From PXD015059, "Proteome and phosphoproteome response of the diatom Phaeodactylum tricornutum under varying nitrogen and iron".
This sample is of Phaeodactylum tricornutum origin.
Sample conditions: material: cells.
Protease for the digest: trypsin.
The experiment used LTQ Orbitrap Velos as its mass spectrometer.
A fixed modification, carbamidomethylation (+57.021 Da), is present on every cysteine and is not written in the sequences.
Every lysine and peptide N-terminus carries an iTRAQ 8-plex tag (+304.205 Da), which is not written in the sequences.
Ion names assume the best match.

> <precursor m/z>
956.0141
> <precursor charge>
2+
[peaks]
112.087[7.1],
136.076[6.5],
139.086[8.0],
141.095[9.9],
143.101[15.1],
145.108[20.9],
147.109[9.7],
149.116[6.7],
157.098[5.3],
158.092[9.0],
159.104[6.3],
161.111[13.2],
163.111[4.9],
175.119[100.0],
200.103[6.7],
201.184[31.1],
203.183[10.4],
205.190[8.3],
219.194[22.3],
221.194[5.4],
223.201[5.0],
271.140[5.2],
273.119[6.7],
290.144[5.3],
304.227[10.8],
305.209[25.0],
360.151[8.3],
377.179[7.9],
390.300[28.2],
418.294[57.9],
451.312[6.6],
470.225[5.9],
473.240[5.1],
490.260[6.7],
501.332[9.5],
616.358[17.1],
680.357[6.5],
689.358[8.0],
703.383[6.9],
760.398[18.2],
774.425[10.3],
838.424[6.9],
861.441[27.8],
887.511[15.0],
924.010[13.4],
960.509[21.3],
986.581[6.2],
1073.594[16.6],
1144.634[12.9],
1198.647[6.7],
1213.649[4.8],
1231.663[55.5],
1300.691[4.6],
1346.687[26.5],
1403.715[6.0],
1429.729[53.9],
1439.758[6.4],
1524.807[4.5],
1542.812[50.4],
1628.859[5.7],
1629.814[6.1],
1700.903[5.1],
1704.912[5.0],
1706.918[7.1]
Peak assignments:
ion	m/z
y(1) +R	175.119
y(2) +D	290.144
y(3) +S	377.179
y(4) +L	490.260
y(6) +AQ	689.358
y(7) +A	760.398
y(8) +T	861.441
y(9) +V	960.509
y(10) +L	1073.594
y(11) +A	1144.634
y(12) +S	1231.663
y(13) +D	1346.687
b(1) +I	418.294
b(3) +M(+15.99)D	680.357
b(5) +SA	838.424
y(1)-NH3	158.092
y(2)-NH3	273.119
y(3)-NH3	360.151
y(4)-NH3	473.240
y(12)-H2O	1213.649
y(14)-CH4SO	1429.729
b(2)-CH4SO	501.332
b(3)-CH4SO	616.358
b(5)-CH4SO	774.425
b(6)-CH4SO	887.511
b(7)-CH4SO	986.581
a(1)	390.300
precursor-CH4SO^2+	924.010
int. AQ	200.103
int. AAQ	271.140
R-NH3 immonium	112.087
Assignment: IM(+15.99)DSALVTAAQLSDR
Confidence in the match: 99%
Modified residues: oxidation on M2
Calculated monoisotopic mass: 1910.0086 Da
Precursor error: +2.6 ppm
Intensity explained: 62%
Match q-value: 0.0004
Taxon: Phaeodactylum tricornutum
Measured neutral mass: 1910.014 Da
Order taken from the database: A10-Q11